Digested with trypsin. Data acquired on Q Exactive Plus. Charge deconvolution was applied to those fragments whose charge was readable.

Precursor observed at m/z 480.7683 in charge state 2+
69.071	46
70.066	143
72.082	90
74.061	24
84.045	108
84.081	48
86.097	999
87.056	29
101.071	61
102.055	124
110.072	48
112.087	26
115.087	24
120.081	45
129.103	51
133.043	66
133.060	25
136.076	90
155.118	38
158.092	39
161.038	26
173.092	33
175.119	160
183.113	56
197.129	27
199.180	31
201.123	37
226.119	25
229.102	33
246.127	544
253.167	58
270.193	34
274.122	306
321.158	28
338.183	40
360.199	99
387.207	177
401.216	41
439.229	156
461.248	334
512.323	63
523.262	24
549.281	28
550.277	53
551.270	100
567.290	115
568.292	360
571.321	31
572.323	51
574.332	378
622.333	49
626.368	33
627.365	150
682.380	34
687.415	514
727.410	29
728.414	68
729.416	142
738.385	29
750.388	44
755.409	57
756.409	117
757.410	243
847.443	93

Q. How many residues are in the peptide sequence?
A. Residues: 9.

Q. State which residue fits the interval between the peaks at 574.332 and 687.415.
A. gap=113.083; residue=leucine or isoleucine (L/I); residue mass=113.084

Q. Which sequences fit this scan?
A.
  C[Carbamidomethyl]LLITGAGR (90%)
  C[Carbamidomethyl]LLLTGAGR (10%)
I/L variants: identical fragment masses.

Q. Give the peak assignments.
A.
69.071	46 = none
70.066	143 = none
72.082	90 = none
74.061	24 = imm T
84.045	108 = none
84.081	48 = none
86.097	999 = imm L/I
87.056	29 = none
101.071	61 = none
102.055	124 = none
110.072	48 = none
112.087	26 = imm R-NH3
115.087	24 = none
120.081	45 = none
129.103	51 = none
133.043	66 = a1
133.060	25 = none
136.076	90 = none
155.118	38 = none
158.092	39 = y1-NH3
161.038	26 = none
173.092	33 = none
175.119	160 = y1
183.113	56 = none
197.129	27 = none
199.180	31 = none
201.123	37 = none
226.119	25 = none
229.102	33 = none
246.127	544 = a2
253.167	58 = none
270.193	34 = none
274.122	306 = b2
321.158	28 = none
338.183	40 = none
360.199	99 = y4
387.207	177 = b3
401.216	41 = none
439.229	156 = none
461.248	334 = y5
512.323	63 = none
523.262	24 = none
549.281	28 = none
550.277	53 = none
551.270	100 = none
567.290	115 = none
568.292	360 = none
571.321	31 = none
572.323	51 = none
574.332	378 = y6
622.333	49 = none
626.368	33 = none
627.365	150 = none
682.380	34 = none
687.415	514 = y7
727.410	29 = none
728.414	68 = none
729.416	142 = none
738.385	29 = none
750.388	44 = none
755.409	57 = none
756.409	117 = none
757.410	243 = none
847.443	93 = none

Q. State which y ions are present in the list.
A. y1, y4, y5, y6 and y7.

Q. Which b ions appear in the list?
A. b2 and b3.

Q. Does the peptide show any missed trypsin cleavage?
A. None.